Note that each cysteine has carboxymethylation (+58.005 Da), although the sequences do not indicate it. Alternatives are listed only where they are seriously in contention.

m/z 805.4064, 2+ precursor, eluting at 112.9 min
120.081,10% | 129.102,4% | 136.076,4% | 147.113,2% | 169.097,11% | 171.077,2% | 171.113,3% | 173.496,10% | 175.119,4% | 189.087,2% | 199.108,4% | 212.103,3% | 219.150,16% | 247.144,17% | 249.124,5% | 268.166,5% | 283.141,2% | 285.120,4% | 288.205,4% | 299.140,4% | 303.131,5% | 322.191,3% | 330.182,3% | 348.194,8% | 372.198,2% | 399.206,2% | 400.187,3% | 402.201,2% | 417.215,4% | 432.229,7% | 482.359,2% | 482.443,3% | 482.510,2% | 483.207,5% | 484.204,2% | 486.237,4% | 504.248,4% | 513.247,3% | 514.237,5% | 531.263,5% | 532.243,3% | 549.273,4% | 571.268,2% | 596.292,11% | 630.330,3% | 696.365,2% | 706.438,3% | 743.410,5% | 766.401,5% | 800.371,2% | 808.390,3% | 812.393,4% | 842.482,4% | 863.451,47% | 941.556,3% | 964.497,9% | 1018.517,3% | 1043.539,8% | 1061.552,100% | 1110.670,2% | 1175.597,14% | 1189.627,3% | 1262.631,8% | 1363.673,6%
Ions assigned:
1061.552,y9
863.451,y7
247.144,b2
219.150,a2
1175.597,y10
169.097,internal PA
596.292,y4
120.081,imm(F)
964.497,y8
1262.631,y11
348.194,b3
1043.539,y9-H2O
432.229,y7 2+
1363.673,y12
531.263,b5-H2O
303.131,internal TSN
766.401,y6
483.207,y3
249.124,internal FT
268.166,internal PAV
175.119,y1
549.273,b5
199.108,internal PT
417.215,b4-H2O
285.120,internal TSN-H2O
171.113,internal AV
400.187,internal TSNP
322.191,y2
212.103,internal NP
330.182,b3-H2O
532.243,b5-NH3
171.077,internal TS-H2O
189.087,internal TS
Shortlist: {"VFTSNPTPAVLCFR": "99%"}
Chemical formula: C73H112N18O21S
Theoretical neutral mass: 1608.7970 Da
Error: +0.8 ppm
Source protein: F-BAR domain only protein 2 (FCHO2, Q0JRZ9)
Species: Homo sapiens
Neutral mass: 1608.798 Da

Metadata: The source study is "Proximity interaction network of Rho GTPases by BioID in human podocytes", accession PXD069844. The sample material stems from Homo sapiens. Experimental condition: material: immortalized podocytes, streptavidin pulldown; treatment: BioID bait Cdc42; genotype: wild type. Proteins were cut into peptides with trypsin. Instrument of acquisition: Orbitrap Fusion.